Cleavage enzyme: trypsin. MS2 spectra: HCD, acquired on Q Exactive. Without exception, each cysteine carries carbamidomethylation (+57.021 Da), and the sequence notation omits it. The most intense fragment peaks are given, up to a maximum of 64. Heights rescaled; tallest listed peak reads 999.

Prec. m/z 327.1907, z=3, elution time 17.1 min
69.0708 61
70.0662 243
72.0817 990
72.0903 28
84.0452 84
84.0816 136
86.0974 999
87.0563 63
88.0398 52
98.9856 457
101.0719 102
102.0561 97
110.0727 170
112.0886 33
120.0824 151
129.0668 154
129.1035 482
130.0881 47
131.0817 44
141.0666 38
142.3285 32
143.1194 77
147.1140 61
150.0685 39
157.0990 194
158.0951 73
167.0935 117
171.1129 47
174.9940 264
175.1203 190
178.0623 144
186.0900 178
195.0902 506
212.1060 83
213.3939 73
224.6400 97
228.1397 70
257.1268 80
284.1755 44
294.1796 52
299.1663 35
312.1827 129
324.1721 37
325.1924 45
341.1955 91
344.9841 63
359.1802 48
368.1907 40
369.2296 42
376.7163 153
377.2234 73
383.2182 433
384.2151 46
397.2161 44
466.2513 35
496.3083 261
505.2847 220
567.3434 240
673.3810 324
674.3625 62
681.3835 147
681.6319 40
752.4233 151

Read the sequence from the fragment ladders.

The precursor at m/z 327.1907, charge 3+, has a neutral mass of 978.550 Da.

Series: y; read from: C-terminus; start: water plus a proton (19.018):
y1 175.1203: +156.1025 = R
y2 312.1827: +137.0624 = H
y3 383.2182: +71.0355 = A
y4 496.3083: +113.0901 = L/I
y5 567.3434: +71.0351 = A
y6 681.3835: +114.0401 = N
y7 752.4233: +71.0398 = A
From the last y ion up to MH+: 227.13 = a mass that would fit A + R, or L/I + N, or Q + V

b series, reading in from the N-terminus, initial value a proton (1.007):
b? 129.0668: +128.0595 = a mass that would fit Q, or A + G
b? 228.1397: +99.0729 = V

These singly charged ions give only part of the sequence: [128.0595 Da]VANALAHR. Read L as L or I.

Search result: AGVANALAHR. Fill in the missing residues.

- AG: calculated 128.059, observed 128.0595
The whole peptide comes to 978.536 Da, against 978.550 measured.

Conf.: firm
Peak identities: 86.10 -> Imm-L/I | 72.08 -> Imm-V | 129.10 -> int. GV-CO | 383.22 -> y3 | 496.31 -> y4 | 567.34 -> y5 | 157.10 -> int. GV | 175.12 -> y1 | 186.09 -> int. AN | 110.07 -> Imm-H | 129.07 -> b2 | 376.72 -> y7²⁺ | 752.42 -> y7 | 681.38 -> y6 | 312.18 -> y2 | 101.07 -> a2 | 341.20 -> y6²⁺ | 257.13 -> int. ANA | 143.12 -> int. VA-CO | 158.10 -> y1-NH3 | 228.14 -> b3 | 87.06 -> Imm-N | 171.11 -> int. VA | 284.18 -> y5²⁺ | 466.25 -> b6-H2O | 112.09 -> Imm-R-NH3